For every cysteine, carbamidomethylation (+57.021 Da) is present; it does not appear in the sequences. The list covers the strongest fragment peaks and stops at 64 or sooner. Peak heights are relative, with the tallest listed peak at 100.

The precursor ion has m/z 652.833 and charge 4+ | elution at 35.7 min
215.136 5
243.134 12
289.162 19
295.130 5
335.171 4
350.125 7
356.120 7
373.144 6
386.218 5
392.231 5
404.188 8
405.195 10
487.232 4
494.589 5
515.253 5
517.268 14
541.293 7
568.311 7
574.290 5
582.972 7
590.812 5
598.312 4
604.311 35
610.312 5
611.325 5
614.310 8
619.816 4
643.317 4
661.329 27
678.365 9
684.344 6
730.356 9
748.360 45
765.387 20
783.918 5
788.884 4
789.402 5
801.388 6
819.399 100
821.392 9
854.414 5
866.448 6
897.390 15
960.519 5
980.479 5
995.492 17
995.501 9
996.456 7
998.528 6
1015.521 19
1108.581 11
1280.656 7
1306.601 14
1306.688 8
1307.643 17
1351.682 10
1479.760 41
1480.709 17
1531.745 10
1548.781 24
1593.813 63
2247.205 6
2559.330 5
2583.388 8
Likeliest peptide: IEADGKFPHLLSNGNPVASGSLDGGR (near certain, 99%)
Formula: C112H178N34O38
Intensity explained: 57%
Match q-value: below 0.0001
Protein: Aminopeptidase N (pepN, P37893)
Order not fixed by the main ion series: I1-E2, A3-K6, F7-H9, S12-G14, P16-V17, G24-R26
Annotated peaks:
a2: 215.136
b2: 243.134
y3: 289.162
y4: 404.188
y5: 517.268
y6: 604.311
b11 2+: 611.325
b6: 614.310
y7-H2O: 643.317
y7: 661.329
y8-H2O: 730.356
y8: 748.360
b15-NH3 2+: 788.884
y24 3+: 789.402
y9-H2O: 801.388
y9: 819.399
b9: 995.492
y11: 1015.521
b10: 1108.581
b14: 1479.760
b15: 1593.813

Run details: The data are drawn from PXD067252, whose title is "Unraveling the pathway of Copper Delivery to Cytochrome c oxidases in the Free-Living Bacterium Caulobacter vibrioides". The specimen is from Caulobacter vibrioides NA1000. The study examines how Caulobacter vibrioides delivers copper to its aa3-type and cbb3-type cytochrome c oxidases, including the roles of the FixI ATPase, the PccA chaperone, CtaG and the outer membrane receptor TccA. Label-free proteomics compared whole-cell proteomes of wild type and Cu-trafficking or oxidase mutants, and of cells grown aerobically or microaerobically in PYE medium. Sample conditions: strain: NA1000; material: whole cells. Protein digestion was performed with trypsin. Instrument = timsTOF Pro.